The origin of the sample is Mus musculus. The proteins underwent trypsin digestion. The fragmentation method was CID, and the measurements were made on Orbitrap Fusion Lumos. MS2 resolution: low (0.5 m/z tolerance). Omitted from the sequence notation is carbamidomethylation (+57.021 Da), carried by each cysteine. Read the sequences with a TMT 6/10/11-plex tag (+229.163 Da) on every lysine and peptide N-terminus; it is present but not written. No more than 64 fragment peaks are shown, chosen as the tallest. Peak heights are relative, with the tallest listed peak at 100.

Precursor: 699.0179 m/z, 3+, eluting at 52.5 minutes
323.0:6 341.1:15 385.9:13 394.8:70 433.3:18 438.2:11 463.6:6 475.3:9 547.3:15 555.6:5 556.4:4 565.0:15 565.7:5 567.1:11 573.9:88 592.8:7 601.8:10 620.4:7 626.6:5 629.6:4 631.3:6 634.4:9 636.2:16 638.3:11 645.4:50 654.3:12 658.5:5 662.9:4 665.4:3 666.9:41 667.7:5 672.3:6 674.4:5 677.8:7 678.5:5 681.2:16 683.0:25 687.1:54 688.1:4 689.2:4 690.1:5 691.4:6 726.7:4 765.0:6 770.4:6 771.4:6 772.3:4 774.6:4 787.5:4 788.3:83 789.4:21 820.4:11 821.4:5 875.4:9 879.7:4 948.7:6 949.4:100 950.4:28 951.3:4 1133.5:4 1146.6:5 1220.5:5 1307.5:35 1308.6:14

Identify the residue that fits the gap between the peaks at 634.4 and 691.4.
The step is 57.0; glycine (G) has residue mass 57.0 and matches it.

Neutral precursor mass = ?
From (m/z − 1.00728) × 3 we get 2094.032 Da.

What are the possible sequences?
M(ox)NESLEPSSSPGSNGK - 0.99

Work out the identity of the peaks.
394.8 y6^2; 433.3 y2; 438.2 y7^2; 475.3 b6^2; 547.3 y3; 565.0 y10-H2O^2; 567.1 b8^2; 573.9 y10^2; 601.8 b9-H2O^2; 620.4 b3; 634.4 y4; 638.3 y11^2; 645.4 b10-H2O^2; 654.3 b10^2; 674.4 y5-NH3; 691.4 y5; 770.4 y6-H2O; 788.3 y6; 789.4 y6+i; 820.4 b5; 821.4 b5+i; 875.4 y7; 949.4 b6; 950.4 b6+i; 1133.5 b8; 1146.6 y10; 1220.5 b9; 1307.5 b10; 1308.6 b10+i

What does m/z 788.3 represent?
m/z 788.3, ion y6, the last 6 residues (PGSNGK), charge 1+.

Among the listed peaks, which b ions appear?
b3, b5, b6, b8, b9 and b10.

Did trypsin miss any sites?
No, none.

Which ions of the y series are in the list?
y2, y3, y4, y5, y6, y7, y10 and y11.